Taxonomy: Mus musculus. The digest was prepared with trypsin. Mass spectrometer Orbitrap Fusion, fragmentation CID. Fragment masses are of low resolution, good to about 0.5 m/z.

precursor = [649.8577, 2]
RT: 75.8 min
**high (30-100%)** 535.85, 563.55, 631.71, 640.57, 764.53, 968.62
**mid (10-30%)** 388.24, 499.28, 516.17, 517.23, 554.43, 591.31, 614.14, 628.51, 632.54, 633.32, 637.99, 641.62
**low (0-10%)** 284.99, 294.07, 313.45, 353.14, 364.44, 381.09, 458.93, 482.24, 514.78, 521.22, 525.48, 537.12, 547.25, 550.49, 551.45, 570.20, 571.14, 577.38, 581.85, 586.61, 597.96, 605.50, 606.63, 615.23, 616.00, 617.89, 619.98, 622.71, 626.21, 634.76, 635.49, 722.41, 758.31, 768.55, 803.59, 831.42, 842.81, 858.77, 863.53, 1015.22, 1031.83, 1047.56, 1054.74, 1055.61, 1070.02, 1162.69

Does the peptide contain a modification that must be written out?
Yes, specifically a heavy SILAC label on R13.

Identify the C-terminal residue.
Arginine, written R.

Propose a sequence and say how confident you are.
TSAAGFPLVAAQR[+10.0083]
Certainty: secure
Alternatives: none

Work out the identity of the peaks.
554.43 -> y5+, 764.53 -> y7+, 968.62 -> y9+, 388.24 -> b5+, 640.57 -> precursor-H2O++

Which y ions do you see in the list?
y5, y7 and y9.